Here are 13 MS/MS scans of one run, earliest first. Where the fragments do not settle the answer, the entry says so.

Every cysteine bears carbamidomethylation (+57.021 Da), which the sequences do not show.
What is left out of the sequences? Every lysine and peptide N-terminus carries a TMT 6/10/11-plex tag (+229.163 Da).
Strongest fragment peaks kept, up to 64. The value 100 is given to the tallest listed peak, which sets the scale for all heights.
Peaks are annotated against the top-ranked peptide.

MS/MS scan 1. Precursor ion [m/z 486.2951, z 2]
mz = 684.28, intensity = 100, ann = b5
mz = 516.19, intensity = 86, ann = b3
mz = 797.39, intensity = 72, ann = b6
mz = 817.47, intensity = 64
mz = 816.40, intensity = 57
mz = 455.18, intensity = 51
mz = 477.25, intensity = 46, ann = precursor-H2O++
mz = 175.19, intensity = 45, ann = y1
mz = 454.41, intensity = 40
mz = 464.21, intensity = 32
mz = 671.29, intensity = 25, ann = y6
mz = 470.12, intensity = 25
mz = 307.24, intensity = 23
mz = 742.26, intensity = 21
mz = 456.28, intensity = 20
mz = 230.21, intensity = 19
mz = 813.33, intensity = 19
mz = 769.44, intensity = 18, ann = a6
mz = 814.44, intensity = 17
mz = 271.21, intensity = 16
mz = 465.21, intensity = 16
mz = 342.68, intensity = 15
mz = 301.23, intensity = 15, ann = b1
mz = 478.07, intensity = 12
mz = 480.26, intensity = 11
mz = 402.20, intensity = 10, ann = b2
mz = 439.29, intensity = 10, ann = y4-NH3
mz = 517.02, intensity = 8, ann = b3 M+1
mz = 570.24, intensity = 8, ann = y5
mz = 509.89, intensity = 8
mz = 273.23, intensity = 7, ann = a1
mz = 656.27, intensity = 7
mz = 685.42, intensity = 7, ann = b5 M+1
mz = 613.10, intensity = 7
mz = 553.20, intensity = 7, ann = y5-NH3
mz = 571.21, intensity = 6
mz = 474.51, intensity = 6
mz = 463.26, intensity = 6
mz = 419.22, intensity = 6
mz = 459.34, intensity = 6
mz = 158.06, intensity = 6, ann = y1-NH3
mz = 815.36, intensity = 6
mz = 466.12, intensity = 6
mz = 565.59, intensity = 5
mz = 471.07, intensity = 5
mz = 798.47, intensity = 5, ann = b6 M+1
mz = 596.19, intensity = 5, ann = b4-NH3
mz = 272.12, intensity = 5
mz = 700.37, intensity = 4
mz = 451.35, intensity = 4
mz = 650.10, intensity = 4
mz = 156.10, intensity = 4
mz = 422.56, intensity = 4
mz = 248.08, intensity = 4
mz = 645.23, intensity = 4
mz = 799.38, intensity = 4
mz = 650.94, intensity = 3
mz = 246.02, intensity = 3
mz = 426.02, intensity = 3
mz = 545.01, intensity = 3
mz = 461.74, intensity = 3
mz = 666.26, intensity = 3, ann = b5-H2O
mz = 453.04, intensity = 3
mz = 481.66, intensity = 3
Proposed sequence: ATNPAIR - 90%
PTMs: only the fixed ones
Bond coverage: 5 of 6
Measured neutral mass: 970.576 Da
Residues whose order the peaks leave open: P4-A5

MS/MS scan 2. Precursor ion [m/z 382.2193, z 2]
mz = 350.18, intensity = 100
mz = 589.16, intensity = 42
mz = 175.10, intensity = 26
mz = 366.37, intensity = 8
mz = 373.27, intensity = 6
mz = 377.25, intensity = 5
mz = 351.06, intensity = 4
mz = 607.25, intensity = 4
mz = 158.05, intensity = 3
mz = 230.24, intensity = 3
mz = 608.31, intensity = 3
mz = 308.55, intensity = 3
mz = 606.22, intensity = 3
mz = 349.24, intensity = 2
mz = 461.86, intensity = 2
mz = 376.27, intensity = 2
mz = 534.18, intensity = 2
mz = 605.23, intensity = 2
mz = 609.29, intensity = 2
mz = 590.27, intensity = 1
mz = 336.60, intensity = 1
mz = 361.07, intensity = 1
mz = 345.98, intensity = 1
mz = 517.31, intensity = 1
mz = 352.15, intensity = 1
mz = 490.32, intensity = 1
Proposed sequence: no confident match
Measured neutral mass: 762.424 Da

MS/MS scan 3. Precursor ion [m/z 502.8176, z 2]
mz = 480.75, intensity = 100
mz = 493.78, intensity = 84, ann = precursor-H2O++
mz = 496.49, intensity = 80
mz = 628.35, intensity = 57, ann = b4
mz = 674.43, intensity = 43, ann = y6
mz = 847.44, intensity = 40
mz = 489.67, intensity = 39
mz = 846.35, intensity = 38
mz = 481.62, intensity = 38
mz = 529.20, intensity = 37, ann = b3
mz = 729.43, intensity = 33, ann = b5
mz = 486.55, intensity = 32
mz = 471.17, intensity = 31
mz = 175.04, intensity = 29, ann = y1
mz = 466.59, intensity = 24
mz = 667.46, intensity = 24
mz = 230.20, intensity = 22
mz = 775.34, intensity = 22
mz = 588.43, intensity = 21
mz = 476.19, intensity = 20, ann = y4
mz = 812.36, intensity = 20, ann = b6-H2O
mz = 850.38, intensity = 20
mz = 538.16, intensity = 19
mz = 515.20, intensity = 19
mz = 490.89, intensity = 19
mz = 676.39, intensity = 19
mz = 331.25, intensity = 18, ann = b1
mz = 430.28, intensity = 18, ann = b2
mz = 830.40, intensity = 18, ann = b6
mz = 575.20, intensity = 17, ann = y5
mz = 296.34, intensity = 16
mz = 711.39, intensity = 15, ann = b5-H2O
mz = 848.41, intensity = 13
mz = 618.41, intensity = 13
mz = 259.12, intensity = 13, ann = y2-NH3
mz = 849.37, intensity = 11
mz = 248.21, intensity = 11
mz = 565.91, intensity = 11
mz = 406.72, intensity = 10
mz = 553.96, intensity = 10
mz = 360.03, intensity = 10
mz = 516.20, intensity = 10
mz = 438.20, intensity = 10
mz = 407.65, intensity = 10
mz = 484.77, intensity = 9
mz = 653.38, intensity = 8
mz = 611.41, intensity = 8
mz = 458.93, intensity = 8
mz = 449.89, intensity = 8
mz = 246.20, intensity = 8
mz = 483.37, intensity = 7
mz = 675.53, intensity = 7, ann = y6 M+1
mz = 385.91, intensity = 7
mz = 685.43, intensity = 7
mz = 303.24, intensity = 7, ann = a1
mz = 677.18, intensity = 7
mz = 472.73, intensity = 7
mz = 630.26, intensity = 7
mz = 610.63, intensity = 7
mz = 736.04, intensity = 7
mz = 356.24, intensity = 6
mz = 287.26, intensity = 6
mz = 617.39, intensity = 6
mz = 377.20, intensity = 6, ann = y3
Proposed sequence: TVVVTTR - 90%
PTMs: only the fixed ones
Bond coverage: 6 of 6
Measured neutral mass: 1003.621 Da
Residues whose order the peaks leave open: none

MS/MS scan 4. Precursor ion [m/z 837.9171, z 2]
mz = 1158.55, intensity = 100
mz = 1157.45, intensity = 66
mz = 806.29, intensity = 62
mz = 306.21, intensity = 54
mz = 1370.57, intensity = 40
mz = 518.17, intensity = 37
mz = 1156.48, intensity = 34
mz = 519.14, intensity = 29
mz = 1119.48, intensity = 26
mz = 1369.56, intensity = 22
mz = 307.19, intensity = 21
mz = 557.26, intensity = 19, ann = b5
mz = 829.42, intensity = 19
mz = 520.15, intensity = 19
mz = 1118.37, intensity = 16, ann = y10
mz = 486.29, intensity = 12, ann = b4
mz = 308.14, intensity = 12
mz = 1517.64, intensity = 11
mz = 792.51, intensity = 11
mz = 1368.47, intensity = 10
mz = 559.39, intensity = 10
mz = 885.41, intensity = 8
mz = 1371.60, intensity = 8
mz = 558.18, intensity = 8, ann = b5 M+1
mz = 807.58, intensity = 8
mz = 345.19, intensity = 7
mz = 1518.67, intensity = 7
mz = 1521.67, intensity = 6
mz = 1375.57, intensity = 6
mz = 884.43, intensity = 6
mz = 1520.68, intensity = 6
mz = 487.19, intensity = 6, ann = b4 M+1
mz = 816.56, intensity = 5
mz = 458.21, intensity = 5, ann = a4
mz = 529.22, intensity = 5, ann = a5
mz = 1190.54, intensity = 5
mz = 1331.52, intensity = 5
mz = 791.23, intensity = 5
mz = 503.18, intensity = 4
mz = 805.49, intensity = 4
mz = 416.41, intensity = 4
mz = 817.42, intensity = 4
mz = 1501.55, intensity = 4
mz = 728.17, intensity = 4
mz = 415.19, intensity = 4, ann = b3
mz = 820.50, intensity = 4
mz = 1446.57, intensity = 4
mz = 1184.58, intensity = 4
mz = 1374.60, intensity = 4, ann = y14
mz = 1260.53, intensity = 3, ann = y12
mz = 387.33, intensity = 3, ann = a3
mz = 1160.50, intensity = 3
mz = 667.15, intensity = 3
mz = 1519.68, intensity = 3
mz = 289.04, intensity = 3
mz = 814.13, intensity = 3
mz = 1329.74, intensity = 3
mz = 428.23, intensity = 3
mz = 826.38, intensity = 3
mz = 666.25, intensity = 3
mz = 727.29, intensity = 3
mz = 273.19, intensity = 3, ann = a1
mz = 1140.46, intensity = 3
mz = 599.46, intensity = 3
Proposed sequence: AGGAAPCGPQTMATR - 40%
Measured neutral mass: 1673.820 Da

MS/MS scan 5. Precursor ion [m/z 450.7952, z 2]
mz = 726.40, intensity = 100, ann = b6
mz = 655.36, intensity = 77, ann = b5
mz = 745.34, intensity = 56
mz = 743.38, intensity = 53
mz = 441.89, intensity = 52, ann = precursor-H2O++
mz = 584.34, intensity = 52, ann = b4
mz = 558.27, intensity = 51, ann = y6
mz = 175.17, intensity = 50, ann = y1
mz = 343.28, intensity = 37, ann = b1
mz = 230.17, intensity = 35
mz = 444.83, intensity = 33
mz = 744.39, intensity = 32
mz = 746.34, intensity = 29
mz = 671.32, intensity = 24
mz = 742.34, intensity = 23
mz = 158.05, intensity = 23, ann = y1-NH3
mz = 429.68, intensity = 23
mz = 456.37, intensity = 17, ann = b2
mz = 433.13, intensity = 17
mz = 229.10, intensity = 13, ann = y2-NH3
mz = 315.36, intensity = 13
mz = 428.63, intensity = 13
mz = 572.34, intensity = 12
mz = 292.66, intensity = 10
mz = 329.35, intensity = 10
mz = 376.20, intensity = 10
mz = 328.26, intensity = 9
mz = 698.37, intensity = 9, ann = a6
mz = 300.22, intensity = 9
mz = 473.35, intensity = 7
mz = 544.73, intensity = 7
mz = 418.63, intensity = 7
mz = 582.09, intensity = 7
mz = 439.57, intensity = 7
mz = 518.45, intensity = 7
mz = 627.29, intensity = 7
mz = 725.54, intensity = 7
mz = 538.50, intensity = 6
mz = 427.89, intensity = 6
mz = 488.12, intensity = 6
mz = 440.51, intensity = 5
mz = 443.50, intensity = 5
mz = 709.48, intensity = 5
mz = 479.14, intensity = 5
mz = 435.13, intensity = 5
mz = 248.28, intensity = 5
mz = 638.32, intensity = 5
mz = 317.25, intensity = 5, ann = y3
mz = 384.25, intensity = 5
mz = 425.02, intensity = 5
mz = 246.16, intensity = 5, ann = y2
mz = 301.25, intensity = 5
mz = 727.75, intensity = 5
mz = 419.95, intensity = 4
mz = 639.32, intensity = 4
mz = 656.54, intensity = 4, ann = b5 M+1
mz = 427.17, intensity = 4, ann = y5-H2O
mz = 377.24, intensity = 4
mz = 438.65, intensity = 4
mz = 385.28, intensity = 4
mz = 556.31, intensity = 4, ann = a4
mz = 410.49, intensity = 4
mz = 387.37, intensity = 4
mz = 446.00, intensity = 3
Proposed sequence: LLGAAAR - 55%; else ILGAAAR - 10%
Mass alone cannot separate the I and L versions.
Measured neutral mass: 899.576 Da

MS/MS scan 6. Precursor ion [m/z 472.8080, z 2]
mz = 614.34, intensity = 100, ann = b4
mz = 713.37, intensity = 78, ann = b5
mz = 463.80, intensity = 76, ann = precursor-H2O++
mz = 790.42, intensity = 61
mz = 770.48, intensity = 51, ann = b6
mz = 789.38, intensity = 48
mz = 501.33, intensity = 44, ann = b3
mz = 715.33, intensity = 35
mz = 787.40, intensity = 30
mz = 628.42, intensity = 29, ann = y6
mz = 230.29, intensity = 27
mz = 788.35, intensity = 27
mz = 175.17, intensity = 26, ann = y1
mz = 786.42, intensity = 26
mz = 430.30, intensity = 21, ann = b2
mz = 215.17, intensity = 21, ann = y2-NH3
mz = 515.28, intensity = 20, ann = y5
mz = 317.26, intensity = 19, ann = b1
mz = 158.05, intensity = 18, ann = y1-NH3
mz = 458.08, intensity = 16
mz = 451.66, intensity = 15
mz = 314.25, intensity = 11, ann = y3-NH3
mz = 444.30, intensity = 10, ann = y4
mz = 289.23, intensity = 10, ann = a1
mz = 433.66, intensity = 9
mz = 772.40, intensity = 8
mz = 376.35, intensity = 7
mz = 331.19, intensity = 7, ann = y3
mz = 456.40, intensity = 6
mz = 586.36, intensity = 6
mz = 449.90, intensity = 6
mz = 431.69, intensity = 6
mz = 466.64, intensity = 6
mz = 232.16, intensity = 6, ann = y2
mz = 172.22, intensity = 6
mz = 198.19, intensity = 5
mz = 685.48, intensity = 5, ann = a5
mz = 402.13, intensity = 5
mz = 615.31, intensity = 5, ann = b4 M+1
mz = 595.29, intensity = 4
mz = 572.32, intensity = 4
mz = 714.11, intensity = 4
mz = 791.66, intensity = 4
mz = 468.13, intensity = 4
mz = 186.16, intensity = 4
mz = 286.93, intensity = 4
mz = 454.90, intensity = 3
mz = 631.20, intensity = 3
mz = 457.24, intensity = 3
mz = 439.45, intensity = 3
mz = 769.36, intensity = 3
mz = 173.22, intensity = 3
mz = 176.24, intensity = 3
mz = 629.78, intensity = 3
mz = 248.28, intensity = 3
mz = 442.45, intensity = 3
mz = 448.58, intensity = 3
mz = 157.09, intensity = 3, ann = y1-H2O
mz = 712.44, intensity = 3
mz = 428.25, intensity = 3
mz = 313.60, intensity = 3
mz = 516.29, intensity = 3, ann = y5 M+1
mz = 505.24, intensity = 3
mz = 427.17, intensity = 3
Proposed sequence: SLALVGR - 90%
PTMs: only the fixed ones
Bond coverage: 6 of 6
Measured neutral mass: 943.601 Da
Residues whose order the peaks leave open: none

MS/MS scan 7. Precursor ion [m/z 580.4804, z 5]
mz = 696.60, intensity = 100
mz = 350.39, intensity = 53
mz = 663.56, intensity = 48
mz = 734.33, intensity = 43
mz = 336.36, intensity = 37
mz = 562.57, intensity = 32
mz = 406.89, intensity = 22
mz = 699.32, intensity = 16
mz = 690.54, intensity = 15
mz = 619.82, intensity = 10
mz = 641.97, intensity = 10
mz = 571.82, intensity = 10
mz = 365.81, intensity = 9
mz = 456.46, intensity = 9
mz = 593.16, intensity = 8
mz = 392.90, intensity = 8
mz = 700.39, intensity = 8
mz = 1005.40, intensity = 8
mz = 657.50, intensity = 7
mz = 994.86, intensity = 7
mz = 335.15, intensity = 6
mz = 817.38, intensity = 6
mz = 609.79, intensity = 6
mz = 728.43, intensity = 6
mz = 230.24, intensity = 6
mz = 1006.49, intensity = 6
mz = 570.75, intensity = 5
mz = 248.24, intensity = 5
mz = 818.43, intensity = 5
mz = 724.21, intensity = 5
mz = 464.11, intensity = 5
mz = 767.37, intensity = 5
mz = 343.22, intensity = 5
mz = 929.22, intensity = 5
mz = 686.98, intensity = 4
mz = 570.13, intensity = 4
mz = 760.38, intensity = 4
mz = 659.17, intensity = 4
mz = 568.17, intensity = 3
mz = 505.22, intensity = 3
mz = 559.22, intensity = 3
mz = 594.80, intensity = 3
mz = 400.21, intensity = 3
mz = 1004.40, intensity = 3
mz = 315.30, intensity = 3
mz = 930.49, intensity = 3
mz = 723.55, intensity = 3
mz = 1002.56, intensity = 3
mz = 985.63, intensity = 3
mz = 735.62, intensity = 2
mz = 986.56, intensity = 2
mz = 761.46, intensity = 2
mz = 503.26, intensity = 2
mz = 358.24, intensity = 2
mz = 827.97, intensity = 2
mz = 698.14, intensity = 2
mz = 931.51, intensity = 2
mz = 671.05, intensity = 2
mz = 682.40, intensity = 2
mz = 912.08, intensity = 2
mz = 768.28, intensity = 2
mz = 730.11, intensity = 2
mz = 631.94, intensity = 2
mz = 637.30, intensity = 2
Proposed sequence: no peptide assigned
Measured neutral mass: 2897.366 Da

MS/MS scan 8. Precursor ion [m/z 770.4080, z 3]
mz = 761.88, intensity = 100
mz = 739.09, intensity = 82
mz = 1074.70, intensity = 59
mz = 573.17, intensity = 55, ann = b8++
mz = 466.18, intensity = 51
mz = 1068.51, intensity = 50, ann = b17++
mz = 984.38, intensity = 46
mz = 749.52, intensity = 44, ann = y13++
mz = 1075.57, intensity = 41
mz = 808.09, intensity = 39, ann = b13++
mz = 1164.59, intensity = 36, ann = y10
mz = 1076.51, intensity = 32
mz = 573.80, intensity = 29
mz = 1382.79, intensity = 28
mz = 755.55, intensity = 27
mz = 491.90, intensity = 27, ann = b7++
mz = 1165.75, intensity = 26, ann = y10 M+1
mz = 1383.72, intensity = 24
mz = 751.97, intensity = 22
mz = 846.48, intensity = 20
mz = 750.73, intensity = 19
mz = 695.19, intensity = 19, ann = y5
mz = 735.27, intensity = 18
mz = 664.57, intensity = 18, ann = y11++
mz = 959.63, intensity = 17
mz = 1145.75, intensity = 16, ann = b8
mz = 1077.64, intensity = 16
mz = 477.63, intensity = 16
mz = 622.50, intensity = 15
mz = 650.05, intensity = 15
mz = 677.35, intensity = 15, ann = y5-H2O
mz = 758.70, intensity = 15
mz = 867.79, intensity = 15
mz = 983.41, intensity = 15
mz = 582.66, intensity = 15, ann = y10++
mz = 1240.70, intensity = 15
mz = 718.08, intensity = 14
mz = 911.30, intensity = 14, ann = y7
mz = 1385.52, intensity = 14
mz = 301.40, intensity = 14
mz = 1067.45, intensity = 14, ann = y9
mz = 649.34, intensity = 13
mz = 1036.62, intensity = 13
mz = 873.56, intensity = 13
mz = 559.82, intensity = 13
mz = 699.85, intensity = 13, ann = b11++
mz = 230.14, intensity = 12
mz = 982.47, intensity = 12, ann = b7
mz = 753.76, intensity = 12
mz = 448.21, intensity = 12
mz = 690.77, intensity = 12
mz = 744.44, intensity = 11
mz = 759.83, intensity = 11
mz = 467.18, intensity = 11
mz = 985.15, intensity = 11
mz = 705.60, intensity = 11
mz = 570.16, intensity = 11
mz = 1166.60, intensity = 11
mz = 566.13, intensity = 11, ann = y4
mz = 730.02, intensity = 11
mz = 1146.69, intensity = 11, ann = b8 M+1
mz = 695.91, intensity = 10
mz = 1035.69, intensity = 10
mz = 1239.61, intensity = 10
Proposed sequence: RQQGLGLYPGVTDEIYDR - 95%
PTMs: only the fixed ones
Bond coverage: 8 of 17
Measured neutral mass: 2308.202 Da
Residues whose order the peaks leave open: R1-L5, G6-L7, G10-V11, T12-D13, I15-D17

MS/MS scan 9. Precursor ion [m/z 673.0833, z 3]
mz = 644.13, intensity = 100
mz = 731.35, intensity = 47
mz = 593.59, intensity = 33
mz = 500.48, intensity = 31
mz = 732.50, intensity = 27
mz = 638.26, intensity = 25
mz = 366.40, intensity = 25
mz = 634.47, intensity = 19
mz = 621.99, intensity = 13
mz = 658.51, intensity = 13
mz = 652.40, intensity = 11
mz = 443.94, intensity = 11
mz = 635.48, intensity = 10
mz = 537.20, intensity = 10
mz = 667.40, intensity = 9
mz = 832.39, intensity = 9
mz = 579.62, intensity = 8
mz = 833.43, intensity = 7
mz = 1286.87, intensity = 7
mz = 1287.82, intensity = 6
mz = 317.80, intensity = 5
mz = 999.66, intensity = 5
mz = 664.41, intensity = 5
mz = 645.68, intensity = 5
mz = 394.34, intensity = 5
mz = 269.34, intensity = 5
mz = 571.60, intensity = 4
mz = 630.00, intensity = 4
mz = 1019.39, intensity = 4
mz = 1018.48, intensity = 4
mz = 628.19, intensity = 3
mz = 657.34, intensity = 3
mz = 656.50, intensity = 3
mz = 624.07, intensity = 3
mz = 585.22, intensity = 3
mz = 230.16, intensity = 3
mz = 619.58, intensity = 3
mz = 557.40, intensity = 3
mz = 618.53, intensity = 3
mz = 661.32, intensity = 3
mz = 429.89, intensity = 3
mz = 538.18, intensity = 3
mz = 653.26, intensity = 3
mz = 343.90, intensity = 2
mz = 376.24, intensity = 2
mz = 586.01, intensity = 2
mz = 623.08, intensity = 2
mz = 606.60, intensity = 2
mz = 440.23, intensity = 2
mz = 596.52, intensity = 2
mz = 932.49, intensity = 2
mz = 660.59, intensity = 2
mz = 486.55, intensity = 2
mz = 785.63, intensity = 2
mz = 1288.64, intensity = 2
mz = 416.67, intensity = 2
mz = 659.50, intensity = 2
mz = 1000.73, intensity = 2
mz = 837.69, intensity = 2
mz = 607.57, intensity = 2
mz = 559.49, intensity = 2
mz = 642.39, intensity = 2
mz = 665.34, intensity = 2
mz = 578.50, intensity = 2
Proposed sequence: none found
Measured neutral mass: 2016.228 Da

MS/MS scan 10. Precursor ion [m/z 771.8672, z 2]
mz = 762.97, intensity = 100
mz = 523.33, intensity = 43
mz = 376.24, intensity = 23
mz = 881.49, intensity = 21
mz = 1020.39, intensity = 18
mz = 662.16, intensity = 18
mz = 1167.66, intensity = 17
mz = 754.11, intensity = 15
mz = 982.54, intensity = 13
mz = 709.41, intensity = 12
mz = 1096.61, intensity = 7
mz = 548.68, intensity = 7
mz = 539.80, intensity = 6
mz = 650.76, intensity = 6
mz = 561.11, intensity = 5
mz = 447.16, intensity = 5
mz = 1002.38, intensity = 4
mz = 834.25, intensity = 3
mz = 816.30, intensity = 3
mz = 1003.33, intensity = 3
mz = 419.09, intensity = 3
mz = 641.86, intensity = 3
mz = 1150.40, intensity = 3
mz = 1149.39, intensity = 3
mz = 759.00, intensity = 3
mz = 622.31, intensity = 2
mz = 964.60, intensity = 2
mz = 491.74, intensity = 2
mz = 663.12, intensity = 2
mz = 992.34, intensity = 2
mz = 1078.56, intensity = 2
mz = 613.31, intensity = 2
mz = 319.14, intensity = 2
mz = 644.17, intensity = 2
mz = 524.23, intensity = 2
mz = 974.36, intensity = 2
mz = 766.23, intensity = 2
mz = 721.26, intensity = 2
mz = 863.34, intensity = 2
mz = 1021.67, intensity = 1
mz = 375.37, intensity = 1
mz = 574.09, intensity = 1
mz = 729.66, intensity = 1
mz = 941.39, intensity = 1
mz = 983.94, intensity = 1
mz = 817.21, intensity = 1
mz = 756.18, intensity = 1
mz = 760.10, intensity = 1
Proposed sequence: unidentified
Measured neutral mass: 1541.720 Da

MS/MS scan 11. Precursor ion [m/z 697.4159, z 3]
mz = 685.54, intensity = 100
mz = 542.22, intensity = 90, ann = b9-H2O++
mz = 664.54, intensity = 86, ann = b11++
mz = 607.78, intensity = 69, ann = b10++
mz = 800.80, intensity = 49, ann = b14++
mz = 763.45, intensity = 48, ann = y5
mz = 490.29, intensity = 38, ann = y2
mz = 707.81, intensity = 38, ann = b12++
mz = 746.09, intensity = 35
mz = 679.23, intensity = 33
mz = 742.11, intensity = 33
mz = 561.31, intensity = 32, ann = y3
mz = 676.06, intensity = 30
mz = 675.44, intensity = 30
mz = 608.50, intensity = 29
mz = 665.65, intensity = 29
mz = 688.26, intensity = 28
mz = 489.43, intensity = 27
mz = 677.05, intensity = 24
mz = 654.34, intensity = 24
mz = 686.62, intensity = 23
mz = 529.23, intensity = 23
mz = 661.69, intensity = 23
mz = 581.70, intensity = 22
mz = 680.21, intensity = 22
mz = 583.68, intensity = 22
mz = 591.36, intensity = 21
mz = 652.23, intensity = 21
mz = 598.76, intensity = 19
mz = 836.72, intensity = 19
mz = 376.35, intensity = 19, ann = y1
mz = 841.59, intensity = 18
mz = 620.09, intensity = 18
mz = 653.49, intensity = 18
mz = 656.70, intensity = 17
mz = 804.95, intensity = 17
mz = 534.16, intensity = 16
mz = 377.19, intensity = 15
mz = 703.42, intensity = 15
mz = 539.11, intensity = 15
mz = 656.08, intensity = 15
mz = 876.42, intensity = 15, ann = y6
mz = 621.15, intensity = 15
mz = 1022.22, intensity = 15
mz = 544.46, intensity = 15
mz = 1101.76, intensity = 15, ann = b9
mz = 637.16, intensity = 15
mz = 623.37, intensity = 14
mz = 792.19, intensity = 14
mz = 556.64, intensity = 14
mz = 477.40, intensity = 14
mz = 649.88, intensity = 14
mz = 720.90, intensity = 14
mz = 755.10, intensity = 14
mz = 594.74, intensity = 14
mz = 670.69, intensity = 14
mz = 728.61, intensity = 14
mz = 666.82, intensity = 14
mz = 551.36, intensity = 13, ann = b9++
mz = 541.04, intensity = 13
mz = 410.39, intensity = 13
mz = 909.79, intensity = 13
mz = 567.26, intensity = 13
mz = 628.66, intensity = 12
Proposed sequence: LAMATLGTLLLSDANK - 95%
PTMs: only the fixed ones
Bond coverage: 7 of 15
Measured neutral mass: 2089.226 Da
Residues whose order the peaks leave open: L1-L9

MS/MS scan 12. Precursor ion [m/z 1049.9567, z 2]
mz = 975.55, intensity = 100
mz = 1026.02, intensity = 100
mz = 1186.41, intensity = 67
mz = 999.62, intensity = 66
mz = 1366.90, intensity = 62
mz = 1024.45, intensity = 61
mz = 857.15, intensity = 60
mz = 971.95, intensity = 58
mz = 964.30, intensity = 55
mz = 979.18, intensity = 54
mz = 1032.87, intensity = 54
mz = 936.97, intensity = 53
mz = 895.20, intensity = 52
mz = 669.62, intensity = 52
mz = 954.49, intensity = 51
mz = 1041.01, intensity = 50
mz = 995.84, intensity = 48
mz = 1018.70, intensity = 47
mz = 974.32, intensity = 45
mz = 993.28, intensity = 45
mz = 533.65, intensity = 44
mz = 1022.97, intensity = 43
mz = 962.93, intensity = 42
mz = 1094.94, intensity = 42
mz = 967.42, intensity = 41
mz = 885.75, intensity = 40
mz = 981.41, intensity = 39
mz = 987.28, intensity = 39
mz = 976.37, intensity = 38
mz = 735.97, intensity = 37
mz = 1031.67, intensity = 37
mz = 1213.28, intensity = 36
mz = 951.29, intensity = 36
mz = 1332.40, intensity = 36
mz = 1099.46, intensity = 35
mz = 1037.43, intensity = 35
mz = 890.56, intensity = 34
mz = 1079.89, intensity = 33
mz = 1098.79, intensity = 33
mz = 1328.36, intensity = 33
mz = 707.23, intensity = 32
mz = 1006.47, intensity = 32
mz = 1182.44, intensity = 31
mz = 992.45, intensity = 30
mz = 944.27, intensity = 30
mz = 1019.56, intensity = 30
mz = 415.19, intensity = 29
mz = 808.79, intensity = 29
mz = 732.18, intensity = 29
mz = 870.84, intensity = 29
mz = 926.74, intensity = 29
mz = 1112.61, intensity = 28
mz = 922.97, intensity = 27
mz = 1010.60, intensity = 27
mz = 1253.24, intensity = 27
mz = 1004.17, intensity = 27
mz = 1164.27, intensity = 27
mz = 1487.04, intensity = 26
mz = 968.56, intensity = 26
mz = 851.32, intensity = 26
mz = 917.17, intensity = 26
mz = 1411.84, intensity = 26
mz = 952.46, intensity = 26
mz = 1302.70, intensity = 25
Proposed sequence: none found
Measured neutral mass: 2097.899 Da

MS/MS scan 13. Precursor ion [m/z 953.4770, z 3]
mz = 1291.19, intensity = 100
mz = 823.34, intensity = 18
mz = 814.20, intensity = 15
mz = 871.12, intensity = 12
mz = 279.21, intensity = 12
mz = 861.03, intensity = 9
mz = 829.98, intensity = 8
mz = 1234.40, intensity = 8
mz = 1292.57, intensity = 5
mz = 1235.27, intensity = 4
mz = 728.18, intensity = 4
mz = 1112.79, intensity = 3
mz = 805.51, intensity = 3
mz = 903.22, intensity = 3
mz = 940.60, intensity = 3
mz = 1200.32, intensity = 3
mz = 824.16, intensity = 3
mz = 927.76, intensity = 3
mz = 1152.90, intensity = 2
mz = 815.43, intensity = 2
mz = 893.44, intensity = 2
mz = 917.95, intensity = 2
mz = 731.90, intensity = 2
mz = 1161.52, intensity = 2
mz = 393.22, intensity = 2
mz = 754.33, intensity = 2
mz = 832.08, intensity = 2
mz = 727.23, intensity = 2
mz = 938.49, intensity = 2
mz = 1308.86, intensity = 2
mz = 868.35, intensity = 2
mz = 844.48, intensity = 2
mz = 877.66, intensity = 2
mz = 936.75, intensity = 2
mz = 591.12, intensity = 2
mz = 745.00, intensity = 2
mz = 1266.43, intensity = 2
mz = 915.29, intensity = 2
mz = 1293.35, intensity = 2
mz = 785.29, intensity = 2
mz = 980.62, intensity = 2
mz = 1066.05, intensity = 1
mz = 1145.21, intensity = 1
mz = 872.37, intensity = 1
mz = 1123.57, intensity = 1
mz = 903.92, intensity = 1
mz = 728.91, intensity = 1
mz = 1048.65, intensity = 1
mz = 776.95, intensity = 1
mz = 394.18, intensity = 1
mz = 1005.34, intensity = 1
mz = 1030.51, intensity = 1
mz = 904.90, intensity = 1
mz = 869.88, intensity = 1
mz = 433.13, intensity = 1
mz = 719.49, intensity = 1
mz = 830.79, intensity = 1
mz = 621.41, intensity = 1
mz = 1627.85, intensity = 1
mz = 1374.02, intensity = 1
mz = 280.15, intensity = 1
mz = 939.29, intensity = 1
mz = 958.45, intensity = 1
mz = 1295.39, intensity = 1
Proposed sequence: no peptide assigned
Measured neutral mass: 2857.409 Da

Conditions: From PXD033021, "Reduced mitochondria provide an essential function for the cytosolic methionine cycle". Taxonomy: Paratrimastix pyriformis. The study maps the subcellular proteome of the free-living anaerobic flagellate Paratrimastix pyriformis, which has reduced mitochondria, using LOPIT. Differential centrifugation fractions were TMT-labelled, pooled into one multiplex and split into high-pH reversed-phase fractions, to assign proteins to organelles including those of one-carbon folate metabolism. The sample: material: cells; tmt channels: differential centrifugation subcellular fractions (LOPIT). The digest was prepared with trypsin. The mass spectrometer used was Orbitrap Fusion, with CID as the fragmentation method. Fragment masses are of low resolution, good to about 0.5 m/z.